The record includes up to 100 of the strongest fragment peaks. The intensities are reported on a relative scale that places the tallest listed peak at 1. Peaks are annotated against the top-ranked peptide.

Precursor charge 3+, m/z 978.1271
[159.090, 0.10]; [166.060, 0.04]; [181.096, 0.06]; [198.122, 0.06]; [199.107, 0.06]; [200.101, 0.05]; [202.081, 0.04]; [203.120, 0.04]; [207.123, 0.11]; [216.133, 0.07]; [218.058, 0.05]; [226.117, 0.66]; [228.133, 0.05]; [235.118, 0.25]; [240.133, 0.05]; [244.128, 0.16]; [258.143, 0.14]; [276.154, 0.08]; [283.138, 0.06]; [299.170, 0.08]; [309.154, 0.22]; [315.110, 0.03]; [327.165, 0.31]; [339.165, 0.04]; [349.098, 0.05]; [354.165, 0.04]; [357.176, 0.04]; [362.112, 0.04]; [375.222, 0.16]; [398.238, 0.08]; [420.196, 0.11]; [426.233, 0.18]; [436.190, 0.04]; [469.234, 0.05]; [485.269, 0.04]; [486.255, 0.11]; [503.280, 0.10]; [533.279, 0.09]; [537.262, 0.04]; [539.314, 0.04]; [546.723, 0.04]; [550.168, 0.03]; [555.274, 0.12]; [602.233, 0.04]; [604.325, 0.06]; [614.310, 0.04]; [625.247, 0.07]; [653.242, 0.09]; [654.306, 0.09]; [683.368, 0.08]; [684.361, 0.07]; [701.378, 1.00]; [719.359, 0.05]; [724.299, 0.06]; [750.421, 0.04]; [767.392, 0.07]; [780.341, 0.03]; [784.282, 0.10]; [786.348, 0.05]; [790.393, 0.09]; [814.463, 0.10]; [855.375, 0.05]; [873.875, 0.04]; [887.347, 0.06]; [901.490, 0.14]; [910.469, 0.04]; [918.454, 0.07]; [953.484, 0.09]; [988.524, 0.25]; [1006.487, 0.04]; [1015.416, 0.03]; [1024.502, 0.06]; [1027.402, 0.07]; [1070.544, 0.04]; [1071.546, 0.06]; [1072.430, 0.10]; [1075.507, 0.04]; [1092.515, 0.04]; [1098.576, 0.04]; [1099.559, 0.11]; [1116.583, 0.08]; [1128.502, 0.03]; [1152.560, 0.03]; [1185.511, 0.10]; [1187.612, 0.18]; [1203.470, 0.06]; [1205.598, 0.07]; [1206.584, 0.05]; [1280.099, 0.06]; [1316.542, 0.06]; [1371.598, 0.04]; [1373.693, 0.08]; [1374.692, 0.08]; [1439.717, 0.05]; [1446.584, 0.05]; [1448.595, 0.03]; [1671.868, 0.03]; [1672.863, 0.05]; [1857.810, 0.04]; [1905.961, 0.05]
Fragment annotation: y2 +EK (276.15) | y3 +V (375.22) | y4 +Q (503.28) | y5 +T (604.33) | y6 +P (701.38) | y7 +L (814.46) | y8 +S (901.49) | y9 +S (988.52) | y10 +Q (1116.58) | y11 +A (1187.61) | y12 +W (1373.69) | y15 +GQI (1671.87) | y17 +PH (1905.96) | y17(2+) (953.48) | y19(2+) +PH (1070.54) | b3 +GSV (244.13) | b10 (1027.40) | b14 (1446.58) | b15(2+) +I (780.34) | y2-H2O (258.14) | y4-H2O (485.27) | y4-NH3 (486.26) | y6-H2O (683.37) | y6-NH3 (684.36) | y10-H2O (1098.58) | y10-NH3 (1099.56) | b3-H2O (226.12) | a3 (216.13) | int(PT-H2O) (181.10) | int(PT) (199.11) | int(AQ) (200.10) | int(SN) (202.08) | int(PH-CO) (207.12) | int(GC(cam)) (218.06) | int(QV) (228.13) | int(PH) (235.12) | int(GQI) (299.17) | int(PTQ-H2O) (309.15) | int(PTQ) (327.17) | int(QVE-H2O) (339.17) | int(MGC(cam)) (349.10) | int(QVE) (357.18) | int(C(cam)SN) (362.11) | int(PHGQ) (420.20) | int(PTQV) (426.23) | int(SNPH) (436.19) | int(PHGQI) (533.28) | int(PTQVE) (555.27) | int(PHPHGQ) (654.31) | int(PHGQIW) (719.36) | imm. W (159.09) | y12 isotope (1374.69) | y15 isotope (1672.86)
Best candidate: GSVMGC(cam)SNPHPHGQIWAQSSLPTQVEK
How sure: very high, 99%
Mods: carbamidomethylation on C6
Theoretical neutral mass: 2931.3756 Da
Error: -5.5 ppm
Explained intensity: 72%
Bonds covered: 16 of 26
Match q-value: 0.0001
Source protein: Galactose-1-phosphate uridylyltransferase (Fjoh_1113, A5FKW9)
Protein positions: 158-184
Measured neutral mass: 2931.359 Da

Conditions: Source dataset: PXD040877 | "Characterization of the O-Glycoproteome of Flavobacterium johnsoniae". The sample was obtained from Flavobacterium johnsoniae UW101. Sample conditions: strain: UW101; material: soluble fraction; extract: SDS-PAGE gel bands, trypsin digest. Peptides were generated by digestion with trypsin. Mass spectrometer used: Orbitrap Fusion Lumos.